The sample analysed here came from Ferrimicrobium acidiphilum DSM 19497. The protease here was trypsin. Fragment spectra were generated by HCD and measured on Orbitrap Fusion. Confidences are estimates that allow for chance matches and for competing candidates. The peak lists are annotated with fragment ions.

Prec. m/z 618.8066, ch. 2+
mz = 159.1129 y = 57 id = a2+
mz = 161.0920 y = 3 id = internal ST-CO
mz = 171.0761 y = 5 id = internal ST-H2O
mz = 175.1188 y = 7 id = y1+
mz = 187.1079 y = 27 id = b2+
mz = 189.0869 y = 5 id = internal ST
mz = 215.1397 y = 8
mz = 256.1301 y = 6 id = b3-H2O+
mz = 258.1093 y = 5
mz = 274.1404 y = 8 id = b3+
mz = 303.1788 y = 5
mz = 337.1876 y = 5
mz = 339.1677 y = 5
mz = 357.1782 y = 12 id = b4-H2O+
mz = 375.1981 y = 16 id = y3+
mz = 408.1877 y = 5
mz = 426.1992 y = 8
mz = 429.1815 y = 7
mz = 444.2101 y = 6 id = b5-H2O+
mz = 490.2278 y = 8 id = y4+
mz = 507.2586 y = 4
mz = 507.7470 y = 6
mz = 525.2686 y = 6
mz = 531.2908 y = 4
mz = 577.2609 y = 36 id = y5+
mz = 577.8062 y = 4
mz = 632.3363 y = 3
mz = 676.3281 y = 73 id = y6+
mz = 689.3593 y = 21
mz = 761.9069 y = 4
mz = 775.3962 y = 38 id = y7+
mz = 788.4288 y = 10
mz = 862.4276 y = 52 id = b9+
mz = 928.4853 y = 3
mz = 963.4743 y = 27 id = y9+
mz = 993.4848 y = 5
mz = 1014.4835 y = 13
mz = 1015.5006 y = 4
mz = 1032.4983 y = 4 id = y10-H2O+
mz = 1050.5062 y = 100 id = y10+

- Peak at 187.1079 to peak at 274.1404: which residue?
  Subtraction gives 87.0325, which matches the residue mass of serine (S) (87.0320).

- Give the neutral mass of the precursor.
  1235.599 Da, from (m/z − 1.00728) × 2.

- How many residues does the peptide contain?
  12 residues.

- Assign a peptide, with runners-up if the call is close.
  SVSTSVVSN(deam)AER, probability 99%

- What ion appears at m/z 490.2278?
  The peak at m/z 490.2278 is the ion y4+, which here means the last 4 residues (NAER), charge 1+.

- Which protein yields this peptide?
  Acetoin:2,6-dichlorophenolindophenol oxidoreductase subunit alpha (acoA1, A0A0D8FWC0), residues 190 to 201.